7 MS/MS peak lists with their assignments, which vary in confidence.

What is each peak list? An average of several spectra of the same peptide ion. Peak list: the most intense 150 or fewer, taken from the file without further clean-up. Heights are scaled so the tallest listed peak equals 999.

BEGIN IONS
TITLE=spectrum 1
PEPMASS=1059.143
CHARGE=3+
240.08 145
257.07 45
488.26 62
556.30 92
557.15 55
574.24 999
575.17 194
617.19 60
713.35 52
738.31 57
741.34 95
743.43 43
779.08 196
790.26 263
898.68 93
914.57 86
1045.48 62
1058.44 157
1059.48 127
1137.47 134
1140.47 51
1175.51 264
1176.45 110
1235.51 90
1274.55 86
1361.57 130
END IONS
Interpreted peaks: y(5) at 574.24, y(7) +SE at 790.26, y(10) +EQQ at 1175.51, y(11) +V at 1274.55, y(12) +S at 1361.57, b(5) at 488.26, b(6) +E at 617.19, b(15) 2+ at 779.08, y(5)-H2O or b(11)-H2O 2+ at 556.30, y(5) isotope at 575.17, y(10) isotope at 1176.45
Suggested sequence: SDIATEKPAESQN(+0.98)NAEQSVEQQSEPQSDK - less likely; SDIATEKPAESQNNAEQ(+0.98)SVEQQSEPQSDK - less likely; SDIATEKPAESQNN(+0.98)AEQSVEQQSEPQSDK - less likely; SDIATEKPAESQ(+0.98)NNAEQSVEQQSEPQSDK - less likely
The fragments leave the site open.

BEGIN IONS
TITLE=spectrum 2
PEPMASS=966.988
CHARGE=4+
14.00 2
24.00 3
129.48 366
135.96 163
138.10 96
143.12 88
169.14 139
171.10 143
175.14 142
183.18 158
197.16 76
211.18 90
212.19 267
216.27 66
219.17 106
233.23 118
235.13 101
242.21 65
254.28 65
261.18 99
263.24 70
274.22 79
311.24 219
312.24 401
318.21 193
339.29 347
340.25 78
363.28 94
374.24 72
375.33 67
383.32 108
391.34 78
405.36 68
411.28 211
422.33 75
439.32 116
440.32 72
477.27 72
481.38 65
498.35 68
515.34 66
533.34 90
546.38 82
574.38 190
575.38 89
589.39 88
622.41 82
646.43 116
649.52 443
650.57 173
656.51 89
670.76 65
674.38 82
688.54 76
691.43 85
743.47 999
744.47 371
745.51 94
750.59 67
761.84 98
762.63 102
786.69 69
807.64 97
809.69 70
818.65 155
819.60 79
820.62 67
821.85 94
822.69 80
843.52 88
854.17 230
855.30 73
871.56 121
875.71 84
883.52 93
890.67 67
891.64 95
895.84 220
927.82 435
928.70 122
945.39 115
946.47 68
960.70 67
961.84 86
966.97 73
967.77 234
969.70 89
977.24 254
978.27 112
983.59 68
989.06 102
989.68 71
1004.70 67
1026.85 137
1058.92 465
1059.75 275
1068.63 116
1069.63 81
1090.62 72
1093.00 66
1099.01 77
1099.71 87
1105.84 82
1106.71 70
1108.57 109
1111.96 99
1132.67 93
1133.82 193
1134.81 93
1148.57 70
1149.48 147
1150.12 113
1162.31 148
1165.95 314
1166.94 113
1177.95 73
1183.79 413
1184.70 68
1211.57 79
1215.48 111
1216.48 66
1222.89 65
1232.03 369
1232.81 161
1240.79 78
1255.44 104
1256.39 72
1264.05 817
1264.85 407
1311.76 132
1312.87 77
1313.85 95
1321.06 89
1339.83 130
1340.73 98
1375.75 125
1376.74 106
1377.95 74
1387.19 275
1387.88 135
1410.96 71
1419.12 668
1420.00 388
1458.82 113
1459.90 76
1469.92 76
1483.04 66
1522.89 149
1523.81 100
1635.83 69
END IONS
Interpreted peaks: y(1) +R at 175.14, y(3) +SE at 391.34, y(5) +PT at 589.39, y(6) +G at 646.43, y(7) +P at 743.47, y(8) +K at 871.56, y(10) +NM(+15.99) at 1132.67, y(12) +NE at 1375.75, y(12) 2+ at 688.54, y(13) +F at 1522.89, y(13) 2+ at 761.84, y(14) +L at 1635.83, y(14) 2+ at 818.65, y(16) 2+ +FA at 927.82, y(17) 2+ +V at 977.24, y(20) 2+ +DVY at 1165.95, y(21) 2+ +V at 1215.48, y(22) 2+ +P at 1264.05, y(25) 2+ +PNV at 1419.12, y(26) 2+ +K at 1483.04, y(26) 3+ at 989.06, y(27) 3+ +L at 1026.85, b(2) +VA at 171.10, b(3) +M(+15.99) at 318.21, b(4) +S at 405.36, b(5) +Q at 533.34, b(7) +GT at 691.43, b(12) at 1240.79, b(13) +V at 1339.83, b(17) 2+ at 875.71, y(3)-NH3 at 374.24, b(7)-NH3 at 674.38, b(9)-H2O at 883.52, a(2) at 143.12, y(18) 2+ or y(28) 3+ at 1058.92, Imm-Y at 135.96, y(7) isotope at 744.47, b(13) isotope at 1340.73, y(12) isotope at 1376.74, y(13) isotope at 1523.81
Suggested sequence: VAM(+15.99)SQGTPLKPNVPVDVYVFALFNENM(+15.99)KPGPTSER - almost certain
Calculated mass: 3863.9226 Da

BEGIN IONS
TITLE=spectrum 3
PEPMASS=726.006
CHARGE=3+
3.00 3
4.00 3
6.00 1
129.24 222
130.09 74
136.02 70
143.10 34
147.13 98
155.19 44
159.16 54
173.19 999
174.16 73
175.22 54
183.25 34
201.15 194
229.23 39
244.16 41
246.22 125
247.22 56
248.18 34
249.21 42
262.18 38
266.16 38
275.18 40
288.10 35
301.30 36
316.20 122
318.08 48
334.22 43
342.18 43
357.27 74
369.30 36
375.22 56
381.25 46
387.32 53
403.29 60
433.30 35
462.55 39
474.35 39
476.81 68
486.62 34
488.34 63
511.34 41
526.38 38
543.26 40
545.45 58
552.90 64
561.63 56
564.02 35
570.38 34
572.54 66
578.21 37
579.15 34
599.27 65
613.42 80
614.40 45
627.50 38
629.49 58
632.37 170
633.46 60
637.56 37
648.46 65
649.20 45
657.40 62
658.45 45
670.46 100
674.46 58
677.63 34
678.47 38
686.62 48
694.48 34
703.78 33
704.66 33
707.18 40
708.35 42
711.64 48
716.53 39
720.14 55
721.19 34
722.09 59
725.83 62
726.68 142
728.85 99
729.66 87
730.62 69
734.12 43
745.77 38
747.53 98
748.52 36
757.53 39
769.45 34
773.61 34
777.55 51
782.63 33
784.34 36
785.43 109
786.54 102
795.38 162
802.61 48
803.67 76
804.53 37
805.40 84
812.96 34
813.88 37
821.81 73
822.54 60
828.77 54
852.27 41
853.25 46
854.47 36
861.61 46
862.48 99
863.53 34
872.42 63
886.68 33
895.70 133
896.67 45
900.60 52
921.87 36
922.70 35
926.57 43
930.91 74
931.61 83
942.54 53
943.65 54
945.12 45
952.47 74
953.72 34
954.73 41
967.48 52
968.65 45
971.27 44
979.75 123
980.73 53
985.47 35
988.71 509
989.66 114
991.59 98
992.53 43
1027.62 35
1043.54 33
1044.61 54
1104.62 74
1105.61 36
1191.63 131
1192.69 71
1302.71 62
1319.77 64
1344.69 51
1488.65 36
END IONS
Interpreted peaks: y(1) +K at 147.13, y(2) +V at 246.22, y(3) +E at 375.22, y(4) +L at 488.34, y(5) +G at 545.45, y(6) +S at 632.37, y(7) +D at 747.53, y(8) +D at 862.48, y(9) +E at 991.59, y(10) +L at 1104.62, y(11) +S at 1191.63, y(12) +Q at 1319.77, y(13) 2+ +H at 728.85, y(16) 2+ +FAD at 895.70, y(18) 2+ +DA at 988.71, b(2) +TV at 201.15, b(3) +D at 316.20, b(4) +A at 387.32, b(9) at 985.47, y(1)-H2O at 129.24, y(2)-NH3 at 229.23, y(3)-H2O at 357.27, y(18)-H2O 2+ at 979.75, b(9)-H2O at 967.48, a(2) at 173.19, y(6) isotope at 633.46, y(7) isotope at 748.52, y(8) isotope at 863.53, y(9) isotope at 992.53, y(10) isotope at 1105.61, y(11) isotope at 1192.69
Suggested sequence: TVDAFADHQSLEDDSGLEVK - almost certain
Calculated mass: 2174.9968 Da

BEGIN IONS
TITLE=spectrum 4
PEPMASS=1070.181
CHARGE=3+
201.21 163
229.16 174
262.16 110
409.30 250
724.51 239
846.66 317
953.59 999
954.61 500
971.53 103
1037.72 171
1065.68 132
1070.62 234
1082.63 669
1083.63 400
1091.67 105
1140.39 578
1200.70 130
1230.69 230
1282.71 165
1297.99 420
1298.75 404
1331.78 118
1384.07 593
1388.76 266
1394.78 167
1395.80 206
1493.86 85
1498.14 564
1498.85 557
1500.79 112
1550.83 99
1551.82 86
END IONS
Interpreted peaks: y(3) +SFR at 409.30, y(6) +TLT at 724.51, y(9) +GAT at 953.59, y(10) +E at 1082.63, y(14) at 1550.83, y(21) 2+ at 1140.39, y(24) 2+ +AED at 1297.99, y(26) 2+ +GD at 1384.07, y(28) 2+ +DL at 1498.14, b(14) at 1500.79, y(10)-NH3 at 1065.68, b(13)-H2O at 1395.80, y(9) isotope at 954.61, y(10) isotope at 1083.63, y(14) isotope at 1551.82
Suggested sequence: TIDLGDAEDVREVSGTYGTFEGATTLTSFR - highly likely
Calculated mass: 3207.5208 Da

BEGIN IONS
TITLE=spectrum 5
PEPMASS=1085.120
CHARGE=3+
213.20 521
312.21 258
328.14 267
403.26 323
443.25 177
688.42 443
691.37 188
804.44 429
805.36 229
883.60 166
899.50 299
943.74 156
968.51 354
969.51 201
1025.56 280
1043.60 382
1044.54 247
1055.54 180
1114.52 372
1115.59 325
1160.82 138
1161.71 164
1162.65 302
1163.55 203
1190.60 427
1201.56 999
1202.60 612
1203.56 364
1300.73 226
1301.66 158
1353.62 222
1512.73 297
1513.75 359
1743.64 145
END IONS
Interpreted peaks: y(3) +LDR at 403.26, y(7) at 804.44, y(9) +FY at 1114.52, y(10) +S at 1201.56, y(11) +V at 1300.73, y(13) +PD at 1512.73, b(4) at 443.25, b(8) at 899.50, b(10) +GS at 1043.60, b(11) +F at 1190.60, b(12) +Y at 1353.62, b(10)-H2O at 1025.56, b(18)-H2O 2+ at 968.51, y(7) isotope at 805.36, b(10) isotope at 1044.54, y(9) isotope at 1115.59, y(10) isotope at 1202.60, y(11) isotope at 1301.66
Suggested sequence: RQSAEDPDGSFYTGDDPDVSFYNGDDLDR - highly likely
Calculated mass: 3252.3392 Da

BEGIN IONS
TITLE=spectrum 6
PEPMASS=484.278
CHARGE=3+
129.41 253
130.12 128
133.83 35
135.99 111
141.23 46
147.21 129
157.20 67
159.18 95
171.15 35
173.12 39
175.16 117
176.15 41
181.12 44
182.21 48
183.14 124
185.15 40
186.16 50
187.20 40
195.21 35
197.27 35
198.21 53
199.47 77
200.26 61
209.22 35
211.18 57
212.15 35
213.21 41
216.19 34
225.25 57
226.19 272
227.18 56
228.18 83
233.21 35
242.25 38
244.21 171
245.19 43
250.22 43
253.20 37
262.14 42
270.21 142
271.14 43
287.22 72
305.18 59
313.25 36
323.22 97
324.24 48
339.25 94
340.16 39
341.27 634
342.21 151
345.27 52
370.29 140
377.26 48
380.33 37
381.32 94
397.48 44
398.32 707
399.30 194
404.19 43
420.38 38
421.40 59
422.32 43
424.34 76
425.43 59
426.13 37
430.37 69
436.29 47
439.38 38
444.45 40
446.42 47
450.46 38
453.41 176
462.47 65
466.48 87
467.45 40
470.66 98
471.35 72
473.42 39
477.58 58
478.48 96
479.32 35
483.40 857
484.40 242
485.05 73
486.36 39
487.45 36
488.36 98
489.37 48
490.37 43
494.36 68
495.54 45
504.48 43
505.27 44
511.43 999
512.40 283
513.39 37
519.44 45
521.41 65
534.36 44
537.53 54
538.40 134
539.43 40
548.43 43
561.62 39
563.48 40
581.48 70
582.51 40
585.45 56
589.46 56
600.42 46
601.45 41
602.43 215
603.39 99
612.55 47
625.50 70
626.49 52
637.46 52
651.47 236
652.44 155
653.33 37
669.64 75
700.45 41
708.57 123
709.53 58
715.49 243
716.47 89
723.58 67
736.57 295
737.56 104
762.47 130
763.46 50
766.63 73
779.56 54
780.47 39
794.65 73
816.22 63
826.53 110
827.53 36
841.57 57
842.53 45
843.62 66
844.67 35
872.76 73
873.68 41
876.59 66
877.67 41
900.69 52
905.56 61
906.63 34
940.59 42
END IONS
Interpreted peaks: y(1) +K at 147.21, y(2) +P at 244.21, y(3) +P at 341.27, y(4) +M(+15.99) at 488.36, y(5) +N at 602.43, y(6) +L at 715.49, y(7) +Q at 843.62, y(8) +P at 940.59, b(2) +RL at 270.21, b(3) +Q at 398.32, b(4) +L at 511.43, b(6) +PQ at 736.57, y(1)-NH3 at 130.12, y(2)-H2O at 226.19, y(7)-NH3 at 826.53, b(3)-NH3 at 381.32, a(3) at 370.29, prec-H2O 3+ at 478.48, b(3) isotope at 399.30, b(4) isotope at 512.40, y(5) isotope at 603.39, y(6) isotope at 716.47, b(6) isotope at 737.56, y(7)-NH3 isotope at 827.53, y(7) isotope at 844.67
Suggested sequence: RLQLPQLNM(+15.99)PPK - almost certain
Calculated mass: 1449.8126 Da

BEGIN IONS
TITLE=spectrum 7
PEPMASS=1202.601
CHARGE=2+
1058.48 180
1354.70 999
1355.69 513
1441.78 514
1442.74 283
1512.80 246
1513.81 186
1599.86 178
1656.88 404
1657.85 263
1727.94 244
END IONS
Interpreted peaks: y(12) at 1354.70, y(13) +S at 1441.78, y(14) +A at 1512.80, y(15) +S at 1599.86, y(16) +G at 1656.88, y(17) +A at 1727.94, y(12) isotope at 1355.69, y(13) isotope at 1442.74, y(14) isotope at 1513.81, y(16) isotope at 1657.85
Suggested sequence: SSTSAATAAGSASPSLSQQLEPLSR - highly likely
Calculated mass: 2403.1878 Da

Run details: The origin of the sample is Zea mays. MS/MS fragmentation: HCD. MS2 resolution: low (0.5 m/z tolerance).